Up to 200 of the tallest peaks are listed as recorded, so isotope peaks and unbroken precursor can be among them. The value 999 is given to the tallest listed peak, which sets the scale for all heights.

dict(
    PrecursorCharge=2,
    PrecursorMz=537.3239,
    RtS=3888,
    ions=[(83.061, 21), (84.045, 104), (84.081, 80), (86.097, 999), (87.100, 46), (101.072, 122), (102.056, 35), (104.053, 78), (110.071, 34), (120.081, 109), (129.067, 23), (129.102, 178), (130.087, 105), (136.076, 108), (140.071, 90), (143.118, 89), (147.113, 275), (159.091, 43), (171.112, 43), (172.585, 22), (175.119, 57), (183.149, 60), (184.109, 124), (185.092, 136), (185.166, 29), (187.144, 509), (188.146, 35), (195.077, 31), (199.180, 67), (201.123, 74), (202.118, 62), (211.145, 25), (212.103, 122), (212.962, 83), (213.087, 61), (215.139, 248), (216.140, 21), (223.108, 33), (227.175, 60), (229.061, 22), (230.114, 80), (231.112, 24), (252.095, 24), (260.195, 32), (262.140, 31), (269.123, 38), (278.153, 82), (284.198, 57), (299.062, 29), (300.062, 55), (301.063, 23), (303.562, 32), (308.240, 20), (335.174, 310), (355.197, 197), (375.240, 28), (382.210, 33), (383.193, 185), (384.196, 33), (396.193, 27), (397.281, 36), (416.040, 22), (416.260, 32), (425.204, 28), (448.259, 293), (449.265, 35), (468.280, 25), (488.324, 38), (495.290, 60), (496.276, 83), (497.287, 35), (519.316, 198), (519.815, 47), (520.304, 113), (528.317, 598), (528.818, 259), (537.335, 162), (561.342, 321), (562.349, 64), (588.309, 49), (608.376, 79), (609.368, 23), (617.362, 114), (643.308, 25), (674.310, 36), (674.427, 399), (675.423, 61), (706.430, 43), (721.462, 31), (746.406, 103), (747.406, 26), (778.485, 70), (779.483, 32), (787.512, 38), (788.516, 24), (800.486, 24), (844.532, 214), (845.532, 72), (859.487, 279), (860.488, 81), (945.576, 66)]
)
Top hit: QTGLLLLGMK, confident
Modified residues: none
Chemical formula: C48H88N12O13S
Precursor mass error: +1.7 ppm
Source protein: Peroxisomal sarcosine oxidase (PIPOX, Q29RU9)
Position in protein: 89-98
Precursor neutral mass: 1072.633 Da
Fragment ions: 84.045 = imm Q-NH3, 84.081 = imm K-NH3, 86.097 = imm L/I, 87.100 = imm L/I isotope, 101.072 = a1, 104.053 = imm M, 129.102 = y1-H2O, 130.087 = y1-NH3, 143.118 = internal GL-CO, 147.113 = y1, 171.112 = internal GL, 199.180 = internal LL-CO, 202.118 = a2, 212.103 = b2-H2O, 213.087 = b2-NH3, 227.175 = internal LL, 230.114 = b2, 269.123 = b3-H2O, 278.153 = y2, 284.198 = internal GLL, 335.174 = y3, 382.210 = b4-H2O, 383.193 = b4-NH3, 384.196 = b4-NH3 isotope, 397.281 = internal GLLL, 448.259 = y4, 449.265 = y4 isotope, 495.290 = b5-H2O, 496.276 = b5-NH3, 528.317 = precursor-H2O++, 528.818 = precursor-H2O++ isotope, 561.342 = y5, 562.349 = y5 isotope, 608.376 = b6-H2O, 674.427 = y6, 721.462 = b7-H2O, 778.485 = b8-H2O, 779.483 = b8-H2O isotope, 787.512 = y7, 788.516 = y7 isotope, 844.532 = y8, 845.532 = y8 isotope, 945.576 = y9

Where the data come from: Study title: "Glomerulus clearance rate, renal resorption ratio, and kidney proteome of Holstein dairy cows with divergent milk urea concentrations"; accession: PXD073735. The specimen is from Bos taurus. Conditions of this sample: strain: German Holstein; material: kidney cortex and medulla; medium: total mixed ration, 15% crude protein. Digested with trypsin. Acquisition instrument: Q Exactive HF.